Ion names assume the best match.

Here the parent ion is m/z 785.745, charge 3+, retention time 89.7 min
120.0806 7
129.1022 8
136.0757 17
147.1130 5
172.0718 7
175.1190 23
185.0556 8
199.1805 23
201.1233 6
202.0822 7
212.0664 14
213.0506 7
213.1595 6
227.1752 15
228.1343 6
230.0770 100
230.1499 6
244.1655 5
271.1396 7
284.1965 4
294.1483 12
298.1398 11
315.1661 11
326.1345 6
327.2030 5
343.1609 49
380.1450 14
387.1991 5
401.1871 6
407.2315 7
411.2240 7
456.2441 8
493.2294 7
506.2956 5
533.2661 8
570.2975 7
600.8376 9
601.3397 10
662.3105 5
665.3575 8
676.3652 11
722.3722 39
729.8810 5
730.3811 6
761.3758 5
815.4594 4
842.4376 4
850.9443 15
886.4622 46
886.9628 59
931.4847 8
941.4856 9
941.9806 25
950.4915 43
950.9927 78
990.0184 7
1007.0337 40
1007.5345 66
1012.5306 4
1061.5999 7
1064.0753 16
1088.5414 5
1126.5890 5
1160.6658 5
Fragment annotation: y1 (175.1190) | int. LL-CO (199.1805) | a2 (202.0822) | b2-H2O (212.0664) | b2-NH3 (213.0506) | int. LL (227.1752) | int. NL (228.1343) | b2 (230.0770) | a3 (315.1661) | b3-NH3 (326.1345) | b3 (343.1609) | y3-H2O (387.1991) | b4 (456.2441) | y4 (533.2661) | y10^2 (600.8376) | y10^2 M+1 (601.3397) | y5 (662.3105) | y11^2 (665.3575) | y12^2 (729.8810) | y12^2 M+1 (730.3811) | y6 (761.3758) | y7-H2O (842.4376) | y14^2 (850.9443) | y15^2 (886.4622) | y15^2 M+1 (886.9628) | y8 (931.4847) | y16-H2O^2 (941.4856) | y16-NH3^2 (941.9806) | y16^2 (950.4915) | y16^2 M+1 (950.9927) | y17^2 (1007.0337) | y17^2 M+1 (1007.5345)
Call: N(deam)NLLQAELEELRAVVEQTER 60%; alternatively NN(deam)LLQAELEELRAVVEQTER 35%
Measured neutral mass: 2354.213 Da

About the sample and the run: Sample species: Homo sapiens. Proteolysis: trypsin. Fragment ions were generated by HCD.